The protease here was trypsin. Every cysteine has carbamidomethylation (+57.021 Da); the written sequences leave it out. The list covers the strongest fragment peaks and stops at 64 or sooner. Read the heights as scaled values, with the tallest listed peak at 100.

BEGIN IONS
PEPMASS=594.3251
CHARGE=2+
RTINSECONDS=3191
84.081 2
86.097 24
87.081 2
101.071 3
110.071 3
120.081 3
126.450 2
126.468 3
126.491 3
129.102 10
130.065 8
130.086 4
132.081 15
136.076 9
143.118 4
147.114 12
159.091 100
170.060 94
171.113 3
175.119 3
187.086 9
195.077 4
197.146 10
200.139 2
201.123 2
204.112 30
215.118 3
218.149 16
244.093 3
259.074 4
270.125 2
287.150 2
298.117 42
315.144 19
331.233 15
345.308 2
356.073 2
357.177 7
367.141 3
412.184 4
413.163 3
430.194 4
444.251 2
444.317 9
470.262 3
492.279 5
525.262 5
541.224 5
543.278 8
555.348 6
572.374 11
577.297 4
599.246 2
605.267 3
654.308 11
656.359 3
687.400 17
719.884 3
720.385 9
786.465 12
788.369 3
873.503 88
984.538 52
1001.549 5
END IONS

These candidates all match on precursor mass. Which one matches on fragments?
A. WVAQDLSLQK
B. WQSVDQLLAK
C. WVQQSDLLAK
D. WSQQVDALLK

B, peptide WQSVDQLLAK. In terms of matched b and y ions, the counts are 2 for A, 9 for B, 5 for C and 4 for D.

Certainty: 99%
Ion assignments: 84.081 (imm. K-NH3); 86.097 (imm. L/I); 101.071 (imm. Q); 129.102 (y1-H2O); 130.086 (y1-NH3); 147.114 (y1); 159.091 (imm. W); 200.139 (y2-H2O); 201.123 (y2-NH3); 218.149 (y2); 244.093 (internal-DQ); 287.150 (a2); 298.117 (b2-NH3); 315.144 (b2); 331.233 (y3); 357.177 (internal-DQL); 430.194 (internal-QSVD); 444.317 (y4); 470.262 (internal-DQLL); 492.279 (y9-H2O++); 555.348 (y5-NH3); 572.374 (y5); 599.246 (b5-NH3); 687.400 (y6); 786.465 (y7); 873.503 (y8); 984.538 (y9-NH3)